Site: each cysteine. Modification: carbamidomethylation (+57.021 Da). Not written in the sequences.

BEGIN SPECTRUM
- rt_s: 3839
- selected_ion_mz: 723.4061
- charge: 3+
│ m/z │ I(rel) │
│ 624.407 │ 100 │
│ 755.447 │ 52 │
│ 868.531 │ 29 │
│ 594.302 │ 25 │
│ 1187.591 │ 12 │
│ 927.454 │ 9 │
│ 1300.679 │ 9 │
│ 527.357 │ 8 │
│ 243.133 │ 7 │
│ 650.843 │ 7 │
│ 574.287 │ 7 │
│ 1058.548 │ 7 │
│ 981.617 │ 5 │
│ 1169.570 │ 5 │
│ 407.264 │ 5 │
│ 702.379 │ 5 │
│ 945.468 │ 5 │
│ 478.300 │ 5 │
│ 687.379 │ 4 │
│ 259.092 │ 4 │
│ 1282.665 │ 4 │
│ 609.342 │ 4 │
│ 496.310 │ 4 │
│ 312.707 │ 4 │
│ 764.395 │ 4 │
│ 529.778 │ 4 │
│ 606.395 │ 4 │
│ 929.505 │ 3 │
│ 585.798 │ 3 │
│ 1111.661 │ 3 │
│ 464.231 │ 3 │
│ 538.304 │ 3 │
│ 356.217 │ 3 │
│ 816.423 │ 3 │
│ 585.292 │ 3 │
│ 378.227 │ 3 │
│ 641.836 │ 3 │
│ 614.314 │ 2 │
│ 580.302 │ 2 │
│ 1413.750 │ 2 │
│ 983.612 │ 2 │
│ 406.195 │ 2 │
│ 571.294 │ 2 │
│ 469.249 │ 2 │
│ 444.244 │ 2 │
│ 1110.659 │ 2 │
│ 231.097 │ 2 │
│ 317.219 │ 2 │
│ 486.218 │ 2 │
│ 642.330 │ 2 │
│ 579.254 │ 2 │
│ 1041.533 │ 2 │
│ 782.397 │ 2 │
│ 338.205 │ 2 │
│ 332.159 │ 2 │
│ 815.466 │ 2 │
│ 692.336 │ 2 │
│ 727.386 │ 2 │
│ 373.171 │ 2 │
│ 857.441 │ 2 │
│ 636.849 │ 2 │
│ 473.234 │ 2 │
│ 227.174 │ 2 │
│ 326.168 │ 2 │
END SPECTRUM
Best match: EELNKPAYLEILMPPLVAK
How sure: 99%
PTMs: none
Calculated monoisotopic mass: 2167.1963 Da
Error: +0.1 ppm
Intensity explained: 87%
Bonds covered: 12 of 18
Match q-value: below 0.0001
Precursor neutral mass: 2167.196 Da
Order not shown by the fragments: L3-N4, P6-A7, P15-L16, V17-K19
Peak identities:
624.407: y6
755.447: y7
868.531: y8
594.302: b10++
1187.591: b10
927.454: b8-H2O
1300.679: b11
527.357: y5
243.133: int EL
650.843: b11++
574.287: int PAYLE
1058.548: b9
981.617: y9
1169.570: b10-H2O
407.264: int PPLV
945.468: b8
478.300: int PPLVA
259.092: b2
1282.665: b11-H2O
312.707: y6++
764.395: b7-H2O
529.778: b9++
585.798: b10-H2O++ 13C
1111.661: y10 13C
464.231: b8-H2O++
356.217: int LEI
585.292: b10-H2O++
378.227: y7++
641.836: b11-H2O++
614.314: b5
1413.750: b12
406.195: int YLE
1110.659: y10
231.097: a2
317.219: y3
486.218: b4
642.330: b11-NH3++
1041.533: b9-NH3
782.397: b7
338.205: int LEI-H2O
332.159: int PAY
473.234: b8++
227.174: int IL

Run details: Species sampled: Arabidopsis thaliana. Conditions of this sample: extract: IgG bead affinity purification, in-gel tryptic digest. Digestion protease: trypsin. For these measurements the instrument was maXis.